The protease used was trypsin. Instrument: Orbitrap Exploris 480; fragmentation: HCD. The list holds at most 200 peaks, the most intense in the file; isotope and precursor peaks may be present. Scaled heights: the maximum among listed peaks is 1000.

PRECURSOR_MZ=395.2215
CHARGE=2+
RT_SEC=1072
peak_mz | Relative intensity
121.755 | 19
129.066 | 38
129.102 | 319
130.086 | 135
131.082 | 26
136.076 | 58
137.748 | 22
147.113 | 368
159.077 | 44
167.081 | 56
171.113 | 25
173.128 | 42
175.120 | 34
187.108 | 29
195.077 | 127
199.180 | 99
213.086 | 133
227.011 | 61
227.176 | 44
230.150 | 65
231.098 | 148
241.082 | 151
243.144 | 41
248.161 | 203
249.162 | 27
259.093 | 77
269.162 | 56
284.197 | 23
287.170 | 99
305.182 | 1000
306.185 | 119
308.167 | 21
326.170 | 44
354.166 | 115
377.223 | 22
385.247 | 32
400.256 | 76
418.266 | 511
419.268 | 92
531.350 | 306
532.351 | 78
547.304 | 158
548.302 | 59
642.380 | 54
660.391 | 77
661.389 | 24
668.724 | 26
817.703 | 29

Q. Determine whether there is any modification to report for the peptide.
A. No.

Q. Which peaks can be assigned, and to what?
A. 147.113: y1; 248.161: y2; 305.182: y3; 418.266: y4; 531.350: y5; 660.391: y6; 259.093: b2; 129.102: y1-H2O; 130.086: y1-NH3; 230.150: y2-H2O; 287.170: y3-H2O; 400.256: y4-H2O; 642.380: y6-H2O; 241.082: b2-H2O; 354.166: b3-H2O; 231.098: a2; 131.082: int. GT-CO; 159.077: int. GT; 171.113: int. LG; 199.180: int. LL-CO; 227.176: int. LL; 284.197: int. LLG; 385.247: int. LLGT; 249.162: y2 iso1; 306.185: y3 iso1; 419.268: y4 iso1; 532.351: y5 iso1; 661.389: y6 iso1

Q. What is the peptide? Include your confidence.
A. EELLGTK
Assignment confidence: 0.99

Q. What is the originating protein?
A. Small ribosomal subunit protein mS35 (MRPS35, P82673), residues 281 to 287.

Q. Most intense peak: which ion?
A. The identity of the m/z 305.182 peak is y3: the last 3 residues (GTK), charge 1+.

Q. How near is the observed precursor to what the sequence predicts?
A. Taking 395.2213 as the calculated m/z, the error equals +0.6 ppm.